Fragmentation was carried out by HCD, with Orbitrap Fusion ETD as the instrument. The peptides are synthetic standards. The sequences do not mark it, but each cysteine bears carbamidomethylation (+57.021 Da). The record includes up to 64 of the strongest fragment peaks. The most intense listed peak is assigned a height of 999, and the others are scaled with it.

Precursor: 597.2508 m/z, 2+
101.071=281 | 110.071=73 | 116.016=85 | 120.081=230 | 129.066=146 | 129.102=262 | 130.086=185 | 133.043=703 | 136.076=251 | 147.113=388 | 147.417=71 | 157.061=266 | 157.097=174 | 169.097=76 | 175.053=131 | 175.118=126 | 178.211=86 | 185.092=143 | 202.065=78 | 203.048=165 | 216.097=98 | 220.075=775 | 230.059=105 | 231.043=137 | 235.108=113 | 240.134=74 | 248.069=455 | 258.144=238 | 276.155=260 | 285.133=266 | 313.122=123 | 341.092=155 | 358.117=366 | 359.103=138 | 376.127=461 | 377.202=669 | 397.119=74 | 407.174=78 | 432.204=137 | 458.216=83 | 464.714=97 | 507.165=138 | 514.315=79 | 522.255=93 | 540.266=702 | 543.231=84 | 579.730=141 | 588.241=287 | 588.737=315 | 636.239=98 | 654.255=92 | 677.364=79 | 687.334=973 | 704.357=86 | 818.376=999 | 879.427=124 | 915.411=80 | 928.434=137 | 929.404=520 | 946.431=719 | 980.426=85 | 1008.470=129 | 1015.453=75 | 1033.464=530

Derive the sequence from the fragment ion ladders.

Precursor neutral mass is 1192.487 Da (m/z 597.2508, charge state 2+).

y ladder, starting at 19.018 for water plus a proton, read from the C-terminus:
y1 147.113: +128.095 = K
y2 276.155: +129.042 = E
y3 377.202: +101.047 = T
y4 540.266: +163.064 = Y
y5 687.334: +147.068 = F
y6 818.376: +131.042 = M
y7 946.431: +128.055 = Q
y8 1033.464: +87.033 = S
Step from the final y ion to the whole peptide (MH+): 160.03 = C(+57.02)

b series read N-terminus first; origin at a proton (1.007):
b2 248.069: +247.062 = a mass that would fit C(+57.02) + S
b3 376.127: +128.058 = Q
b4 507.165: +131.038 = M

The sequence assigned to this spectrum is CSQMFYTEK, and its computed mass is 1192.489 Da.

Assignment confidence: secure, 99%
Annotation: 147.11 = y1 | 276.16 = y2 | 377.20 = y3 | 540.27 = y4 | 687.33 = y5 | 818.38 = y6 | 946.43 = y7 | 1033.46 = y8 | 248.07 = b2 | 376.13 = b3 | 507.17 = b4 | 129.10 = y1-H2O | 130.09 = y1-NH3 | 258.14 = y2-H2O | 522.26 = y4-H2O | 929.40 = y7-NH3 | 464.71 = y7-H2O 2+ | 1015.45 = y8-H2O | 230.06 = b2-H2O | 358.12 = b3-H2O | 359.10 = b3-NH3 | 133.04 = a1 | 220.08 = a2 | 588.24 = precursor-H2O 2+ | 588.74 = precursor-NH3 2+ | 216.10 = internal SQ | 407.17 = internal QMF | 543.23 = internal MFYT | 101.07 = immonium Q | 120.08 = immonium F | 136.08 = immonium Y